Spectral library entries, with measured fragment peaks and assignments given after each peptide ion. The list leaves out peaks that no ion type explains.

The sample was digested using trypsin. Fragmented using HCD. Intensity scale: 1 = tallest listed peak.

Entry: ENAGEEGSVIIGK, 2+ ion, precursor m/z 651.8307
129.1008(0.33) = y(1)-H2O
147.1101(0.21) = y(1)
204.1330(0.60) = y(2)
216.0958(0.25) = a(2)
226.0804(0.69) = b(2)-H2O
244.0905(1.00) = b(2)
297.1183(0.53) = b(3)-H2O
298.1067(0.27) = b(3)-NH3
315.1272(0.80) = b(3)
317.2139(0.43) = y(3)
430.2997(0.20) = y(4)
673.4092(0.48) = y(7)
802.4574(0.46) = y(8)
988.5129(0.39) = y(10)
1059.5538(0.34) = y(11)
Confidence: confident, 99%

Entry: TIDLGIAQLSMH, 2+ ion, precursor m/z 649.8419
101.0714(0.04) = imm Q
156.0758(0.16) = y(1)
187.1433(1.00) = a(2)
200.1037(0.05) = AQ internal
215.1375(0.26) = b(2)
229.1187(0.06) = ID internal
286.1416(0.07) = DLG internal
330.1667(0.44) = b(3)
374.1506(0.14) = y(3)
487.2347(0.13) = y(4)
686.3295(0.35) = y(6)
799.4144(0.09) = y(7)
856.4338(0.40) = y(8)
1084.5496(0.45) = y(10)
Confidence: confident, 99%

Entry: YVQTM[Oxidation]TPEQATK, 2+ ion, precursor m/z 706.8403
129.1020(0.34) = y(1)-H2O
136.0748(0.41) = imm Y
147.1117(0.33) = y(1)
235.1435(0.93) = a(2)
263.1368(0.21) = b(2)
566.7657(0.56) = y(10)-H2O++
673.3489(1.00) = y(6)
774.3902(0.42) = y(7)
921.4255(0.32) = y(8)
966.4177(0.40) = b(8)
1022.4828(0.52) = y(9)
1132.5282(0.34) = y(10)-H2O
1150.5378(0.45) = y(10)
Confidence: confident, 99%

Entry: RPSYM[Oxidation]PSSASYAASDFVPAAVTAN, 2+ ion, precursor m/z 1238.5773
133.0608(0.10) = y(1)
169.0966(0.22) = PA internal
173.0917(0.08) = TA internal
204.0966(0.20) = y(2)
240.1338(0.82) = PAA internal
272.1599(0.08) = AVT internal
305.1446(0.13) = y(3)
339.2021(0.56) = VPAA internal
440.2508(0.22) = PAAVT internal
475.2477(0.10) = y(5)
511.2892(0.19) = PAAVTA internal
626.3090(0.12) = y(7)-NH3
643.3411(1.00) = y(7)
651.2897(0.19) = b(5)
657.7906(0.30) = b(12)++
693.3113(0.33) = b(13)++
736.8304(0.10) = b(14)++
737.3300(0.13) = b(14)++ M+1
785.3420(0.19) = b(15)-H2O++
794.3395(0.35) = b(15)++
917.4112(0.26) = b(17)++
993.4469(0.12) = b(9)
1080.4846(0.13) = b(10)
1243.5481(0.12) = b(11)
1314.5812(0.16) = b(12)
1385.6105(0.14) = b(13)
1587.6707(0.18) = b(15)
1769.8104(0.36) = b(17)-CH4SO
1805.8262(0.30) = a(17)
1833.7996(0.75) = b(17)
Confidence: confident, 98%